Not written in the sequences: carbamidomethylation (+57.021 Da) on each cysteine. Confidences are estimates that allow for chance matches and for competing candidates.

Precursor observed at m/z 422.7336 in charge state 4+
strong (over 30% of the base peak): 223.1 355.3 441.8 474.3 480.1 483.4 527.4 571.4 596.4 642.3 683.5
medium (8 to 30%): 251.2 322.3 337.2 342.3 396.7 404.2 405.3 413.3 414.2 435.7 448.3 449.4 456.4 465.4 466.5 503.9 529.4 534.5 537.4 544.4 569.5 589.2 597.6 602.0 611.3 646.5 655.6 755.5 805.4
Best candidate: SYDIRADAISIKHAK [confident]
Formula: C74H122N22O23
Theoretical neutral mass: 1686.9053 Da
Mass error: -0.0 ppm
Intensity explained: 50%
Cleavages seen: 8 of 14
Protein match: Nebulin isoform X1 (NEB, A0ABM5F1Q5)
Observed mass: 1686.905 Da
Marked peaks:
y3 +HAK	355.3
y4 +K	483.4
y5 +I	596.4
y6 +S	683.5
y6++	342.3
y10++	527.4
y11+++ +R	404.2
y12+++ +I	441.8
y13+++ +D	480.1
b2 +SY	251.2
y3-H2O	337.2
a2	223.1
y5 isotope	597.6

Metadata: Organism: Pogona vitticeps. Enzyme: trypsin. MS instrument: Orbitrap Fusion Lumos. MS2 resolution: low (0.5 m/z tolerance).